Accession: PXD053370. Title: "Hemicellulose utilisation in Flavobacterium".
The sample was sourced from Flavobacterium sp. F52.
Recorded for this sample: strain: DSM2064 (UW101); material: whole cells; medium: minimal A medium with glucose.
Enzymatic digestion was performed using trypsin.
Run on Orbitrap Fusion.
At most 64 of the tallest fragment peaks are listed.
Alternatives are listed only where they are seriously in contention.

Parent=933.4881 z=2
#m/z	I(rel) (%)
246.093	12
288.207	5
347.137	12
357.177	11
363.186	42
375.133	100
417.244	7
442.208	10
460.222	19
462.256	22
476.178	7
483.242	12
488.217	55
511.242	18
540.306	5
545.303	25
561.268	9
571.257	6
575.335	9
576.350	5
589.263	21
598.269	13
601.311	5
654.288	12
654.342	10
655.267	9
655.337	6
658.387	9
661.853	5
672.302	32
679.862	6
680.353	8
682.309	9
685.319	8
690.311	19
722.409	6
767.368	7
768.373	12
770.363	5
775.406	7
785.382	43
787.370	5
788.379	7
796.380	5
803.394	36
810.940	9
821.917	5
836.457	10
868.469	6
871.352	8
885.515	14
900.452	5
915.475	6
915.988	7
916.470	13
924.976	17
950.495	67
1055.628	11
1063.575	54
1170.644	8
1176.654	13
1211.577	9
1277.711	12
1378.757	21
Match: MNEITTILNNFLVDTK 99%
Mods: none | Elemental formula: C82H136N20O27S | Share of listed intensity explained: 68% | Observed mass: 1864.962 Da | Order taken from the database: M1-N2, D14-K16
Identified fragments:
y3 363.186
y4 462.256
y5 575.335
y6 722.409
y7 836.457
y8 950.495
y9 1063.575
y10 1176.654
y11 1277.711
y12 1378.757
y14^2 810.940
b2 246.093
b3 375.133
b4 488.217
b5 589.263
b6 690.311
b7 803.394
b8 916.470
b5-H2O 571.257
b6-H2O 672.302
b7-H2O 785.382
a3 347.137
a4 460.222
a5 561.268
precursor-NH3^2 924.976
internal NEI 357.177